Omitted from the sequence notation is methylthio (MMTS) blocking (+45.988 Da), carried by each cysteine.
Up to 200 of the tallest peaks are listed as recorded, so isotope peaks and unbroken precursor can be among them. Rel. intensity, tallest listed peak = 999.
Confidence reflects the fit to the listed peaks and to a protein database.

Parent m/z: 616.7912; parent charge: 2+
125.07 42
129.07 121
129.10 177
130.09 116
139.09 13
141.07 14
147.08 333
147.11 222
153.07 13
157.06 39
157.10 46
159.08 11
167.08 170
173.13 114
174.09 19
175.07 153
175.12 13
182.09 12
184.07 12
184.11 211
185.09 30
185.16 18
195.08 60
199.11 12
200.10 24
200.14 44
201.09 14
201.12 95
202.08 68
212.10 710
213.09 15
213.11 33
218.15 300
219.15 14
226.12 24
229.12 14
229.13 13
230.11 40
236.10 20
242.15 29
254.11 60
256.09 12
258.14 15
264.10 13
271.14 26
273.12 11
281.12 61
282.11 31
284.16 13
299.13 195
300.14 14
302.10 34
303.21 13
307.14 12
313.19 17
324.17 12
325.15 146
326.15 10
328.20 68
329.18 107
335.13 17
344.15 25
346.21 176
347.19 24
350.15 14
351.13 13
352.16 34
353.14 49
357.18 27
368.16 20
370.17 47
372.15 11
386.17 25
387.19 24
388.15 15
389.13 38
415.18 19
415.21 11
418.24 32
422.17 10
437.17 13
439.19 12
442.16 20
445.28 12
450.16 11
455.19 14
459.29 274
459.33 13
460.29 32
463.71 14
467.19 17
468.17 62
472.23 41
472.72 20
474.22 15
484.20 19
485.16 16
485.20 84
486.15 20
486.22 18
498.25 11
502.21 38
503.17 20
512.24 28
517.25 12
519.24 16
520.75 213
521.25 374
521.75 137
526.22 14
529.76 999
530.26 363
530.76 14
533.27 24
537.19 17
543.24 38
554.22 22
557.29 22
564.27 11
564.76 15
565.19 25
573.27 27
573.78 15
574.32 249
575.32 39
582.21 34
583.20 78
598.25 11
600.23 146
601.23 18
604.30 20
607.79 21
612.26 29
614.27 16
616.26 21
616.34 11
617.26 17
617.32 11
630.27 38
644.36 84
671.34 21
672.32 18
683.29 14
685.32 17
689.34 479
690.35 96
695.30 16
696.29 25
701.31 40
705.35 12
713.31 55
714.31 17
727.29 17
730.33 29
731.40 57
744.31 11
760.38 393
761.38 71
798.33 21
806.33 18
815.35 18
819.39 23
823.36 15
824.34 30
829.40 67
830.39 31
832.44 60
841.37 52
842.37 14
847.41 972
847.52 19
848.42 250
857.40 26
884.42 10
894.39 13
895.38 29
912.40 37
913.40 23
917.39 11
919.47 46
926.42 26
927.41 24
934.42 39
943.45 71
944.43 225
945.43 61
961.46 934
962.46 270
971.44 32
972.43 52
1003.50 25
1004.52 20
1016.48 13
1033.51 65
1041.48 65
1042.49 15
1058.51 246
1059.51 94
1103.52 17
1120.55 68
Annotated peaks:
mz,ion
147.11,y1+ +K
218.15,y2+ +A
346.21,y3+ +Q
459.29,y4+ +L
574.32,y5+ +D
689.34,y6+ +D
760.38,y7+ +A
847.41,y8+ +S
961.46,y9+ +N
1058.51,y10+ +P
529.76,y10++
573.27,y11++ +S
175.07,b2+ +SS
386.17,b4+ +PN
129.10,y1-H2O+
130.09,y1-NH3+
200.14,y2-H2O+
201.12,y2-NH3+
328.20,y3-H2O+
329.18,y3-NH3+
557.29,y5-NH3+
671.34,y6-H2O+
672.32,y6-NH3+
829.40,y8-H2O+
830.39,y8-NH3+
943.45,y9-H2O+
944.43,y9-NH3+
472.72,y9-NH3++
1041.48,y10-NH3+
520.75,y10-H2O++
521.25,y10-NH3++
564.27,y11-H2O++
564.76,y11-NH3++
157.06,b2-H2O+
254.11,b3-H2O+
368.16,b4-H2O+
455.19,b5-H2O+
526.22,b6-H2O+
147.08,a2+
607.79,parent-H2O++
141.07,int(SA-H2O)
157.10,int(SP-CO)
159.08,int(SA)
167.08,int(SP-H2O)
174.09,int(NS-CO)
184.07,int(NS-H2O)
184.11,int(PN-CO)
185.09,int(SP)
200.10,int(QA)
202.08,int(NS)
212.10,int(PN)
229.12,int(DL)
242.15,int(LQ)
273.12,int(NSA)
281.12,int(SPN-H2O)
299.13,int(SPN)
302.10,int(ADD)
313.19,int(LQA)
344.15,int(DDL)
357.18,int(DLQ)
370.17,int(PNSA)
388.15,int(NSAD)
389.13,int(SADD)
415.18,int(ADDL)
485.20,int(PNSAD)
600.23,int(PNSADD)
213.11,int(PN) iso1
219.15,y2+ iso1
300.14,int(SPN) iso1
460.29,y4+ iso1
521.75,y10-NH3++ iso1
530.26,y10++ iso1
530.76,y10++ iso2
573.78,y11++ iso1
575.32,y5+ iso1
601.23,int(PNSADD) iso1
690.35,y6+ iso1
761.38,y7+ iso1
848.42,y8+ iso1
945.43,y9-NH3+ iso1
962.46,y9+ iso1
1042.49,y10-NH3+ iso1
1059.51,y10+ iso1
Putative peptide: SSPNSADDLQAK, confident
Molecular formula: C49H81N15O22
Calculated mass: 1231.5681 Da
Mass error: -0.2 ppm
Bonds covered: 11 of 11
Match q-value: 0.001
Measured neutral mass: 1231.568 Da
Residues whose order the peaks leave open: none

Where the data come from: The sample material stems from Marchantia polymorpha. The sample was digested using trypsin. For these measurements the instrument was Orbitrap Exploris 480 and fragmentation was done by HCD.